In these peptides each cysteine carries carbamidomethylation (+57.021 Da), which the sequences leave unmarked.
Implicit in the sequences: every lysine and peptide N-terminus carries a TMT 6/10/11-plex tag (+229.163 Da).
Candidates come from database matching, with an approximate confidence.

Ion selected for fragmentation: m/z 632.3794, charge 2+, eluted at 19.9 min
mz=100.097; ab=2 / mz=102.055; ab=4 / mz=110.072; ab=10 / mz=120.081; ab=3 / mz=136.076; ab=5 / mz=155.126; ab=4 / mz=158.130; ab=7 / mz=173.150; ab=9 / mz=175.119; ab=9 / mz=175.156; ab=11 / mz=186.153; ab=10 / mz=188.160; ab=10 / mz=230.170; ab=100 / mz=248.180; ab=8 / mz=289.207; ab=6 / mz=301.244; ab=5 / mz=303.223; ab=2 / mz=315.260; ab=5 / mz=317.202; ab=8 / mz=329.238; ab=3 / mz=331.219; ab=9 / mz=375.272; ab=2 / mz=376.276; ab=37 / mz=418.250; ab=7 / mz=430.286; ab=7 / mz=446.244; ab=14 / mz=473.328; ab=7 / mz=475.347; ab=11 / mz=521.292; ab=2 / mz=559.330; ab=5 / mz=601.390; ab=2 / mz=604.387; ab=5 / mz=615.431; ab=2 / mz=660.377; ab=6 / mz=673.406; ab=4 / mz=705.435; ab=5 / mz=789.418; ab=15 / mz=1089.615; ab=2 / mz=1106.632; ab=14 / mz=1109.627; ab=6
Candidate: SEITEVK
Probability correct: 0.99
Other contenders: n/a
PTMs: only the fixed ones
Monoisotopic mass: 1262.7488 Da
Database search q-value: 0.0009
Precursor neutral mass: 1262.744 Da
Matched peaks: imm(E) (102.055) | intact tag (230.170) | a1 (289.207) | b1 (317.202) | y1 (376.276) | a2 (418.250) | b2 (446.244) | y2 (475.347) | b3 (559.330) | y3 (604.387) | b4 (660.377) | y4 (705.435) | b5 (789.418)

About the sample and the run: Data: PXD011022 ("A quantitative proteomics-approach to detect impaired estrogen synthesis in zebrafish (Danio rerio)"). The sample under study is from Danio rerio. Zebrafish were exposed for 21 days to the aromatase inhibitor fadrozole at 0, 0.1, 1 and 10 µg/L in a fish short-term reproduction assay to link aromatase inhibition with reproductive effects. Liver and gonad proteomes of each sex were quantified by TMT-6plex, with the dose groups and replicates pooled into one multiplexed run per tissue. Sample details: material: testis; time: 21 days exposure. The sample was digested using trypsin. MS instrument: Q Exactive.